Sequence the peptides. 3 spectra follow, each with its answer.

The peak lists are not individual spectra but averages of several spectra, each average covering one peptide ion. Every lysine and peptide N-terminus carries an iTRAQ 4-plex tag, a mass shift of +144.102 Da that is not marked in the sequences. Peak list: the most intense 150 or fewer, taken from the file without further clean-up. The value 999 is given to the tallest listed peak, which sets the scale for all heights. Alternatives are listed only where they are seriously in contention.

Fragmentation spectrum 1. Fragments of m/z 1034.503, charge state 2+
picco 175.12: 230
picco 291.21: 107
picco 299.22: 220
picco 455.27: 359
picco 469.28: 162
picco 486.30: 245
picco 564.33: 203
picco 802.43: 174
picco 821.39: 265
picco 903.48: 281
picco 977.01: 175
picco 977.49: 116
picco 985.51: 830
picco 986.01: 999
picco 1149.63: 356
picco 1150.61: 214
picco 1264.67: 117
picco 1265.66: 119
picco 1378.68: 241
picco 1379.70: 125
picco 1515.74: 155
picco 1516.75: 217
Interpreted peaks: precursor-H3PO4++ iso1 (986.01), precursor-H3PO4++ (985.51), b3-H3PO4+ (455.27), y10+ (1149.63), y8+ (903.48), b6-H3PO4+ (821.39), y4+ (486.30), y12+ (1378.68), y1+ (175.12), y13+ iso1 (1516.75), y7+ (802.43), y4-NH3+ (469.28), y13+ (1515.74), y12+ iso1 (1379.70)
Top hit: S(ph)IQHNDFVTSTQPLTR (prob. 99%)
Molecular formula: C83[13C]3H139N25[15N]O31P
Monoisotopic mass: 2066.9908 Da

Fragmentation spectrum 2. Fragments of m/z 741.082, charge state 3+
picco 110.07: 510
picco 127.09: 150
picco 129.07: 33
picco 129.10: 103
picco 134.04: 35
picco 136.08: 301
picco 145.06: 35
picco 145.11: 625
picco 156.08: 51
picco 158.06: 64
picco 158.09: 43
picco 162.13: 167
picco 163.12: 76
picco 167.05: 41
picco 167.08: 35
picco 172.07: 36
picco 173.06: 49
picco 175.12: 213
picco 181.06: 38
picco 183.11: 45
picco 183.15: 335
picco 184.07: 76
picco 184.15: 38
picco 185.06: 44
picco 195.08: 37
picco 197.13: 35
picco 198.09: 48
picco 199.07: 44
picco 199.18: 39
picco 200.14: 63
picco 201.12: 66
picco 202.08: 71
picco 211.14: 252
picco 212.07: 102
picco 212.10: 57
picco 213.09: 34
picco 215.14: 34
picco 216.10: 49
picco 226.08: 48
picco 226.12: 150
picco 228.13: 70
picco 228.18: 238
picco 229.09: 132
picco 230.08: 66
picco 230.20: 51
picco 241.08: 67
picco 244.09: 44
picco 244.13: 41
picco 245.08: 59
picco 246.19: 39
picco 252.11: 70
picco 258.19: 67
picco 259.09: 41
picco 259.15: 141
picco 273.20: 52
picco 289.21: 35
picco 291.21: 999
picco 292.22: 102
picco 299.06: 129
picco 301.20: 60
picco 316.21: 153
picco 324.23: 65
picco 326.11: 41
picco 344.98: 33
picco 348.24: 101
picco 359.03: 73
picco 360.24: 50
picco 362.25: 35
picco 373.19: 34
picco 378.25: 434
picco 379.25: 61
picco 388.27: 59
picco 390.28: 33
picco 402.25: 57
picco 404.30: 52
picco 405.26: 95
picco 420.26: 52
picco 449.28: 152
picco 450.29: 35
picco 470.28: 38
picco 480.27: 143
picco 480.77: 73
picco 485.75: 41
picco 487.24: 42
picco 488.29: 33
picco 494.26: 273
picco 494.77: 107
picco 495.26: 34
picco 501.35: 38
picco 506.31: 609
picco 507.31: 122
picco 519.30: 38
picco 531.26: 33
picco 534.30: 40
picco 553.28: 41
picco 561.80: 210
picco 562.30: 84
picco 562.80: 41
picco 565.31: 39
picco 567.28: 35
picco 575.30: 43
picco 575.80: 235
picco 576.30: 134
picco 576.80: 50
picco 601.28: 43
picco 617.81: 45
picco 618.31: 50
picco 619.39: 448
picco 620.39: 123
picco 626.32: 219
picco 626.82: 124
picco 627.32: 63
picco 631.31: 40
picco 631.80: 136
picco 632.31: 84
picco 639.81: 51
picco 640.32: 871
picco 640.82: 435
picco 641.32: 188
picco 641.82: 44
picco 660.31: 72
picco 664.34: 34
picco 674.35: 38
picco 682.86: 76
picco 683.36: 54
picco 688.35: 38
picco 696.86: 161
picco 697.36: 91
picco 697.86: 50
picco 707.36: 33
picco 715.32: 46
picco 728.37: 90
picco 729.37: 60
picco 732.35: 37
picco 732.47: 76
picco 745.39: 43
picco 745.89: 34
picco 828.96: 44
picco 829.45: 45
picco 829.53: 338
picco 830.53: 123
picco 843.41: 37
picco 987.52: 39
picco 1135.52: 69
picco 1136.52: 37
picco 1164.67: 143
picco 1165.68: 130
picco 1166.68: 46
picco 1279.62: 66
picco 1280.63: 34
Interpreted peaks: y1+ (291.21), b8++ (640.32), whole tag (145.11), y4+ (506.31), y5+ (619.39), b8++ iso1 (640.82), y2+ (378.25), y7+ (829.53), internal IP-CO (183.15), immonium Y (136.08), b6++ (494.26), internal IP (211.14), b7++ (575.80), b8++ iso2 (641.32), b9++ (696.86), y3+ (449.28), b1+ (259.15), b8-NH3++ (631.80), b7++ iso1 (576.30), internal NN (229.09), y7+ iso1 (830.53), y5+ iso1 (620.39), y4+ iso1 (507.31), b6++ iso1 (494.77), y1+ iso1 (292.22), b9++ iso1 (697.36), b8-NH3++ iso1 (632.31), y6+ (732.47), b8+ (1279.62), internal IPI (324.23), y2+ iso1 (379.25), y1-H2O+ (273.20), b9++ iso2 (697.86), b7++ iso2 (576.80), y2-H2O+ (360.24), internal GAS (216.10), internal GAS-H2O (198.09), b5+ (715.32), b8++ iso3 (641.82), b10++ (745.39), b4+ (601.28), b3+ (487.24), b6-NH3++ (485.75), b8-H2O++ (631.31), b6+ (987.52), internal KYE (565.31), internal IP-CO iso1 (184.15), b9-NH3++ (688.35), b7-NH3++ (567.28), y3+ iso1 (450.29), b10++ iso1 (745.89), b6++ iso2 (495.26), internal NNKY (664.34), b2+ (373.19), b8+ iso1 (1280.63), internal GA (129.07), y4-H2O+ (488.29)
Top hit: NNNNNKYEIPIIGASK (prob. 99%)
Molecular formula: C89[13C]9H161N26[15N]3O29
Monoisotopic mass: 2220.2228 Da

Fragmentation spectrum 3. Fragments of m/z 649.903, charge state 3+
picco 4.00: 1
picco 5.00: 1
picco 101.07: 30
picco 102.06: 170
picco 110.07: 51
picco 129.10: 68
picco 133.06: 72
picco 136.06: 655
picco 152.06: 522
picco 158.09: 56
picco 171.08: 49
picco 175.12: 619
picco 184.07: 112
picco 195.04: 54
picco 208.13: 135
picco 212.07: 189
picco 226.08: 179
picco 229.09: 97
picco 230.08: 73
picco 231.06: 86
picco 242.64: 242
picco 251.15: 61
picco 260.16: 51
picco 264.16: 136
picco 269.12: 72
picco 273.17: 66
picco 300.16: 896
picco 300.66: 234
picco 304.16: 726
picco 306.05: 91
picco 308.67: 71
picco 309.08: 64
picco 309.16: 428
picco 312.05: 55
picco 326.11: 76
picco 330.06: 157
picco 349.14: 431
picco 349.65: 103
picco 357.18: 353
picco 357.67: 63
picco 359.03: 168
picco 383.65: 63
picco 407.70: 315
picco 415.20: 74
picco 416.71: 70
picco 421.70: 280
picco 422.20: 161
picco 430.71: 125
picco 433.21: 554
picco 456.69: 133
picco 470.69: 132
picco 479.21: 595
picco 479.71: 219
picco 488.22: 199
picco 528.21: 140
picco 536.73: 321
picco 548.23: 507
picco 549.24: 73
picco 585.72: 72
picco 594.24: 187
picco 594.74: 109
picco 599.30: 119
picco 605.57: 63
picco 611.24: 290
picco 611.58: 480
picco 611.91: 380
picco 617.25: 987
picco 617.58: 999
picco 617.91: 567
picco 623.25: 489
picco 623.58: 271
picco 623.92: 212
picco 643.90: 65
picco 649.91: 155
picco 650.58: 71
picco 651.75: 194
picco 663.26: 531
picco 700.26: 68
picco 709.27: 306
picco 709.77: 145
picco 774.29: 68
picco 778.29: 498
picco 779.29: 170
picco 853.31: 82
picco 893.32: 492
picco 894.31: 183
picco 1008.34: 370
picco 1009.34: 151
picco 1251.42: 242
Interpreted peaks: precursor-H3PO4+++ iso1 (617.58), precursor-H3PO4+++ (617.25), b4-H3PO4++ (300.16), y2+ (304.16), y1+ (175.12), b7-H3PO4++ (479.21), precursor-H3PO4+++ iso2 (617.91), y3+ (433.21), y5+ (663.26), y4+ (548.23), y6+ (778.29), y7+ (893.32), b4++ (349.14), y8+ (1008.34), b5-H3PO4++ (357.18), b8-H3PO4++ (536.73), b11-H3PO4++ (709.27), b6-H3PO4++ (421.70), b3-H3PO4++ (242.64), y10+ (1251.42), b4-H3PO4++ iso1 (300.66), b7-H3PO4++ iso1 (479.71), b10-H3PO4++ (651.75), b9-H3PO4++ (594.24), y7+ iso1 (894.31), y6+ iso1 (779.29), immonium E (102.06), b6-H3PO4++ iso1 (422.20), precursor+++ (649.91), y8+ iso1 (1009.34), b11-H3PO4++ iso1 (709.77), b7++ (528.21), b2++ (208.13), b6++ (470.69), b4-H3PO4+ (599.30), b9-H3PO4++ iso1 (594.74), b4++ iso1 (349.65), internal DD (231.06), y3-H2O+ (415.20), y4+ iso1 (549.24), internal DN (230.08), b8++ (585.72), precursor-H2O+++ (643.90), y1-NH3+ (158.09)
Top hit: NRS(ph)DNEDDDDDEER (prob. 99%)
Molecular formula: C66[13C]3H107N23[15N]O40P
Monoisotopic mass: 1946.6885 Da

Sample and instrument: The sample comes from Plasmodium falciparum. Fragmentation method: HCD.